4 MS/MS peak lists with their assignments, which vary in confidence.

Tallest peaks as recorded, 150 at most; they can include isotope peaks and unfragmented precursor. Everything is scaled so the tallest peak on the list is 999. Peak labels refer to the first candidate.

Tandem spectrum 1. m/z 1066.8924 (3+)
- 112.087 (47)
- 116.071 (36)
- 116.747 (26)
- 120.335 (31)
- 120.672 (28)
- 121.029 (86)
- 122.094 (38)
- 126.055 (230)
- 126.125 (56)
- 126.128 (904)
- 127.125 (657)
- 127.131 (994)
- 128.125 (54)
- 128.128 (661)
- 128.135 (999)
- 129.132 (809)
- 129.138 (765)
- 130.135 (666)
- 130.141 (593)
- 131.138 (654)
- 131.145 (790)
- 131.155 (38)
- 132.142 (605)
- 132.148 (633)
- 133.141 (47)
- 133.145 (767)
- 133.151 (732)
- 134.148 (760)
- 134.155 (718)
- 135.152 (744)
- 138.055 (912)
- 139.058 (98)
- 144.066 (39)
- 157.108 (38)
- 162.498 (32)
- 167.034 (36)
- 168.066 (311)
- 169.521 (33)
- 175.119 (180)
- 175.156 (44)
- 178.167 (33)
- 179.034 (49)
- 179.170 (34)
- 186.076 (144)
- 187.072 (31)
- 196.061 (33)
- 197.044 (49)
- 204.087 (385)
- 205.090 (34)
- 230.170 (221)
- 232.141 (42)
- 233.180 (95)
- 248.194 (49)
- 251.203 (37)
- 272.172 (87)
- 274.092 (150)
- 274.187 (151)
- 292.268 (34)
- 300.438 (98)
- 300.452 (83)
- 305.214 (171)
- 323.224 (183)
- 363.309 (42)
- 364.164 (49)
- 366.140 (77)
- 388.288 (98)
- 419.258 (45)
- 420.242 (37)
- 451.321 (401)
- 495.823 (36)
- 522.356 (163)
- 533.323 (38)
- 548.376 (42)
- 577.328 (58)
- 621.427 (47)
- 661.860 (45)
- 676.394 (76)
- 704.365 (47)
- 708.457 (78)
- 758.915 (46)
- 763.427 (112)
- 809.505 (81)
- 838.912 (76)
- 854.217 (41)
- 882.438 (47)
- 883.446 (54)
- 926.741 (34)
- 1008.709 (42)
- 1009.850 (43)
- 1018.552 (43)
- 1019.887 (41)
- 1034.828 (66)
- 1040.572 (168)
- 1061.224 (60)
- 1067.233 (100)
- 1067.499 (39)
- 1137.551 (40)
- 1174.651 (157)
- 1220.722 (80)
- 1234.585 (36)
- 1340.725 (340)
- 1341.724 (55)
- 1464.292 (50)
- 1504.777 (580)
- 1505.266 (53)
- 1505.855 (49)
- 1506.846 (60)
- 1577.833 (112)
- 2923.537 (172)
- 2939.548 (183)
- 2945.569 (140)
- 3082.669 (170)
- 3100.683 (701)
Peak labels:
- 451.321: y1 +K(+304.21)
- 621.427: y3 +GL
- 708.457: y4 +S
- 809.505: y5 +T
- 1220.722: y9
- 1505.855: y12 +PTS
- 419.258: b1 +(+304.21)-N
- 577.328: b3 +TG
- 676.394: b4 +V
- 763.427: b5 +S
- 1018.552: b8 +PAS
- 1174.651: b9 +R
- 1340.725: b11-H3PO4
- 838.912: b14-NH3(2+)
- 1061.224: precursor-NH3(3+)
- 112.087: immonium R-NH3
- 305.214: tag ion
- 126.125: reporter
- 126.128: reporter
- 127.125: reporter
- 127.131: reporter
- 128.125: reporter
- 128.128: reporter
- 128.135: reporter
- 129.132: reporter
- 129.138: reporter
- 130.135: reporter
- 130.141: reporter
- 131.138: reporter
- 131.145: reporter
- 132.142: reporter
- 132.148: reporter
- 133.141: reporter
- 133.145: reporter
- 133.151: reporter
- 134.148: reporter
- 134.155: reporter
- 135.152: reporter
- 1341.724: b11-H3PO4 M+1
- 1506.846: y12 M+1
Likeliest peptide: (+304.21)-NTGVSPASRPS(+79.97)PGTPTSPSNLTSGLK(+304.21), probability 60% / (+304.21)-NTGVSPASRPSPGT(+79.97)PTSPSNLTSGLK(+304.21), probability 35%
The peaks do not settle the modification site.
Source protein: Regulation of nuclear pre-mRNA domain-containing protein 2 (RPRD2, Q5VT52)
Precursor neutral mass: 3197.655 Da

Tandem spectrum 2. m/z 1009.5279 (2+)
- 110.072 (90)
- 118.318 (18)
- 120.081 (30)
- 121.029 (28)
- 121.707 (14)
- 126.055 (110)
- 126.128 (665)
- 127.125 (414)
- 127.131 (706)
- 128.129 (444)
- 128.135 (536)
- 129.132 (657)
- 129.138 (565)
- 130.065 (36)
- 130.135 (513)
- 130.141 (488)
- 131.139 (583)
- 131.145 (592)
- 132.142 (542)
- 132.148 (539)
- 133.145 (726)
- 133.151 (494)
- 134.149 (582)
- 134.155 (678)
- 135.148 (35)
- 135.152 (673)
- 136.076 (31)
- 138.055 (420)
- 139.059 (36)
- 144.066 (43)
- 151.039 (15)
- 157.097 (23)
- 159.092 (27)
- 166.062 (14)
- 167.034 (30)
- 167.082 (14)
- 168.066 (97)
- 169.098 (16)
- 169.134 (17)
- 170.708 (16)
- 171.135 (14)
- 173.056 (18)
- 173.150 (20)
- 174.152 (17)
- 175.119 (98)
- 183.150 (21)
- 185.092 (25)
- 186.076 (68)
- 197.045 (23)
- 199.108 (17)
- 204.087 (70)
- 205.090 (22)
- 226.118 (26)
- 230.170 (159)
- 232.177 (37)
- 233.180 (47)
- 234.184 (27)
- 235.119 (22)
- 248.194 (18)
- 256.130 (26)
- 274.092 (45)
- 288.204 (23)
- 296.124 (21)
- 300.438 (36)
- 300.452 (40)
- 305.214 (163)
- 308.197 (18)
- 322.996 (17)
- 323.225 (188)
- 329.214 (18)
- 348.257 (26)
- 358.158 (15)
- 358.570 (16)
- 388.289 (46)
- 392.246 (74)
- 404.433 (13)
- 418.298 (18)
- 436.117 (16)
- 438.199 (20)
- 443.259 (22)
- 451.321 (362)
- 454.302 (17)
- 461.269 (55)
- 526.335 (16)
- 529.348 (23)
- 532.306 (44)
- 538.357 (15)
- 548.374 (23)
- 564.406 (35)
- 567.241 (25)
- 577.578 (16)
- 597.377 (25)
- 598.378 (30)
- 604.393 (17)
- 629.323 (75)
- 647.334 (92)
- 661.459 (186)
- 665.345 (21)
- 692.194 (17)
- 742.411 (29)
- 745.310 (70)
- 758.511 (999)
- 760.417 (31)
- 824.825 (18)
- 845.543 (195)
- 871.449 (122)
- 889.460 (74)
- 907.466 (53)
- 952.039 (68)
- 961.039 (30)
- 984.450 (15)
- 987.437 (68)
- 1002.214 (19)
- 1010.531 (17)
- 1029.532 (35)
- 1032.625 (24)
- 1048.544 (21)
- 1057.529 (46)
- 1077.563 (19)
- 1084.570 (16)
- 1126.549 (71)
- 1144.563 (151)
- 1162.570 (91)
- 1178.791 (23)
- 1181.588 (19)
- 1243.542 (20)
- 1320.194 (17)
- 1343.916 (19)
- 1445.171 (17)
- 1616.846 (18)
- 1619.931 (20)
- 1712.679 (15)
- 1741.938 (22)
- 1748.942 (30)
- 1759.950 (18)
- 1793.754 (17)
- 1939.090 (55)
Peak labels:
- 451.321: y1 +K(+304.21)
- 564.406: y2 +L
- 661.459: y3 +P
- 758.511: y4 +P
- 845.543: y5 +S
- 392.246: b1 +(+304.21)-S
- 745.310: b4 +S(+79.97)AD
- 987.437: b6 +LE
- 461.269: b2-H3PO4
- 532.306: b3-H3PO4
- 647.334: b4-H3PO4
- 760.417: b5-H3PO4
- 889.460: b6-H3PO4
- 1162.570: b8-H3PO4
- 157.097: internal SP-CO
- 167.082: internal SP-H2O
- 185.092: internal SP
- 308.197: internal PPL
- 159.092: immonium W
- 305.214: tag ion
- 126.128: reporter
- 127.125: reporter
- 127.131: reporter
- 128.129: reporter
- 128.135: reporter
- 129.132: reporter
- 129.138: reporter
- 130.135: reporter
- 130.141: reporter
- 131.139: reporter
- 131.145: reporter
- 132.142: reporter
- 132.148: reporter
- 133.145: reporter
- 133.151: reporter
- 134.149: reporter
- 134.155: reporter
- 135.148: reporter
- 135.152: reporter
Likeliest peptide: (+304.21)-SS(+79.97)ADLEWSPPLK(+304.21), probability 98%
Formula: C76[13C]14H143N16[15N]4O29P
Calculated mass: 2017.0419 Da
Share of listed intensity explained: 78%
Source protein: Titin (TTN, Q8WZ42)
Precursor neutral mass: 2017.041 Da

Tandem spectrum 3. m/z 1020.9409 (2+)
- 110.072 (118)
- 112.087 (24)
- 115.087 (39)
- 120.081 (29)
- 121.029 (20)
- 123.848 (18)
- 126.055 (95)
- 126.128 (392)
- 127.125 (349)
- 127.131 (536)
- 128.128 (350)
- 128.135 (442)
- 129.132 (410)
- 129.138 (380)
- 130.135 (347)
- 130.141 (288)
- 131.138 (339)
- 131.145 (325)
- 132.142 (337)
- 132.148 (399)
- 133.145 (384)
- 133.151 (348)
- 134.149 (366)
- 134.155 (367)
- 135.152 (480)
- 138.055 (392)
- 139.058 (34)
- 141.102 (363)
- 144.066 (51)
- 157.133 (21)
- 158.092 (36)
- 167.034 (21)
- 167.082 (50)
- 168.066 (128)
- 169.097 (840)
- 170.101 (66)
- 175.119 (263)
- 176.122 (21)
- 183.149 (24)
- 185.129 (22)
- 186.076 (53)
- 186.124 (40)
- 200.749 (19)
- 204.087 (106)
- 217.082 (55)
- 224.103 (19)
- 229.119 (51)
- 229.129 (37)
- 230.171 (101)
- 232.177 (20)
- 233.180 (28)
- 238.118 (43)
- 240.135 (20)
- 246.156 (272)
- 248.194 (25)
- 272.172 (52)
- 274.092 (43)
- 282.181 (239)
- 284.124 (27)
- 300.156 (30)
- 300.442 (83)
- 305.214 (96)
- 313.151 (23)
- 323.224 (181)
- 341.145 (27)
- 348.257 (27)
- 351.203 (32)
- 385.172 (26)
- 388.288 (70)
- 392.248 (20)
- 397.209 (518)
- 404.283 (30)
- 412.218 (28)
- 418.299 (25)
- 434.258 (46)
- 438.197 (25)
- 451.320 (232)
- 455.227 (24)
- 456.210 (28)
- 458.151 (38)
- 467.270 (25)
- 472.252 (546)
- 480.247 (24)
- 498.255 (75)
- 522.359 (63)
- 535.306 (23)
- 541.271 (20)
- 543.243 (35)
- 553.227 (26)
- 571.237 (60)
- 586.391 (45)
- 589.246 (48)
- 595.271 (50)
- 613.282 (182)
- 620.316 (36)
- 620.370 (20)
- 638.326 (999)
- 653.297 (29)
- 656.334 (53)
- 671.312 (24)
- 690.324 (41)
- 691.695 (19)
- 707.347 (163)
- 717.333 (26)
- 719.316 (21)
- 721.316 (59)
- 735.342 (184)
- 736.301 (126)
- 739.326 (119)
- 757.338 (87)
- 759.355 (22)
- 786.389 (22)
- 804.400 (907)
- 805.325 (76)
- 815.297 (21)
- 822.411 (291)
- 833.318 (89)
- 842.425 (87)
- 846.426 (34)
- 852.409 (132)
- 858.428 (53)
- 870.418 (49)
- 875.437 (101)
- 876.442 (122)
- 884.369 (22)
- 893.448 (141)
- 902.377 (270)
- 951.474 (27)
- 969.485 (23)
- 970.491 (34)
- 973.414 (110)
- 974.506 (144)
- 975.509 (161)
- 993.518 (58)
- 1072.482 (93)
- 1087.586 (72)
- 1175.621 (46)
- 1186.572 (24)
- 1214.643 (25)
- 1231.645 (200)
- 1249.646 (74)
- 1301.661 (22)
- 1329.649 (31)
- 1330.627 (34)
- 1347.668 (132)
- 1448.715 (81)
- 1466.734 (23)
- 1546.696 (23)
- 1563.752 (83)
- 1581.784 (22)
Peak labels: nothing assigned
Likeliest peptide: unassigned
Precursor neutral mass: 2039.867 Da

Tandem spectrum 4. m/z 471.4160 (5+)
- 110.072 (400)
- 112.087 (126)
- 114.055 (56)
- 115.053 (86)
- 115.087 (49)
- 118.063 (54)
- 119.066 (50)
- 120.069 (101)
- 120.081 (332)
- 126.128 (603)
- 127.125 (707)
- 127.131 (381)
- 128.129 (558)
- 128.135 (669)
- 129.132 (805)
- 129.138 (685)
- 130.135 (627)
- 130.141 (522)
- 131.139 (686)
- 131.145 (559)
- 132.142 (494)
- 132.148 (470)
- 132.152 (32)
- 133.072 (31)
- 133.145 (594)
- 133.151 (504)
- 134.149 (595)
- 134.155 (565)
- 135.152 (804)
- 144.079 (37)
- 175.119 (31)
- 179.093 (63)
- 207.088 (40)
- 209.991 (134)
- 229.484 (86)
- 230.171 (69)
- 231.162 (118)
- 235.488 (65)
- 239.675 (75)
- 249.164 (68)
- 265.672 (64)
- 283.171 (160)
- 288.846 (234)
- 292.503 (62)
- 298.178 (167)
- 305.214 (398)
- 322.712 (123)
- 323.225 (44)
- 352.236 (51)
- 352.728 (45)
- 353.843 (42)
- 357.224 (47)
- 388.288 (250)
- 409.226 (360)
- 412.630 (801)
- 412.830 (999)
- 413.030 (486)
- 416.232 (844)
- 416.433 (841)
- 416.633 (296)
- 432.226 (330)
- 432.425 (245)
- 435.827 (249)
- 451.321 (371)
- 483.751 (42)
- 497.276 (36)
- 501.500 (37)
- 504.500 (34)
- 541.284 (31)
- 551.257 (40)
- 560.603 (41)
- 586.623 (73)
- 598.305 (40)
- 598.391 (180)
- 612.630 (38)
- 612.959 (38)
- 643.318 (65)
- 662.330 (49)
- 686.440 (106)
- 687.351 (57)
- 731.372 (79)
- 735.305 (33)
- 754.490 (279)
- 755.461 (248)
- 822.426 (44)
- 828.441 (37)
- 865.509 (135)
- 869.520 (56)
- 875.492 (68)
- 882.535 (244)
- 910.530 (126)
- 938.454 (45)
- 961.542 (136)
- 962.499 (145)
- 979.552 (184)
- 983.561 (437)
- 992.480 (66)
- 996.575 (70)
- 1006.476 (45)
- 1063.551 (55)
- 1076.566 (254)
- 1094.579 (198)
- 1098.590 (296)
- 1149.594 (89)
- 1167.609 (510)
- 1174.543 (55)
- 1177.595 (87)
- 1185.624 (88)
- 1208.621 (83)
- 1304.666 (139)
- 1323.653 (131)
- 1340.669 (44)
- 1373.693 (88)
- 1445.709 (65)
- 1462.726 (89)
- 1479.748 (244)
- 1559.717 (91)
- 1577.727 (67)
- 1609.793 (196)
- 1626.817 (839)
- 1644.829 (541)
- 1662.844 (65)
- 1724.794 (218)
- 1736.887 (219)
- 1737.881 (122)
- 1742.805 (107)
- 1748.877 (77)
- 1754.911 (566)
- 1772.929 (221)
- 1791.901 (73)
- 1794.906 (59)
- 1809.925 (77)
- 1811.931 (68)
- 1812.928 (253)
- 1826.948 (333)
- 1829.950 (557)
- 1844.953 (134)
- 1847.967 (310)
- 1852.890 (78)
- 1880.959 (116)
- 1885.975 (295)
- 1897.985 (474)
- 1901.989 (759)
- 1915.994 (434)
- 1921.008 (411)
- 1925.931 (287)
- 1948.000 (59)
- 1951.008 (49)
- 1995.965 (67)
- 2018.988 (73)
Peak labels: nothing assigned
Likeliest peptide: unassigned
Precursor neutral mass: 2352.044 Da

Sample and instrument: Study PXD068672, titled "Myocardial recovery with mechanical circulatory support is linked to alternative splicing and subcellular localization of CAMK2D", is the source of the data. Biological source: Homo sapiens. The study looks for molecular signatures of myocardial recovery after left ventricular assist device (LVAD) support in heart failure. Paired pre- and post-LVAD left ventricular samples from responders and non-responders, plus non-failing control hearts, were profiled by TMTpro quantitative proteomics and phosphoproteomics. Cleavage enzyme: trypsin. These spectra were measured on Q Exactive HF-X. Fragments with a clear isotope pattern were recalculated as singly charged ions.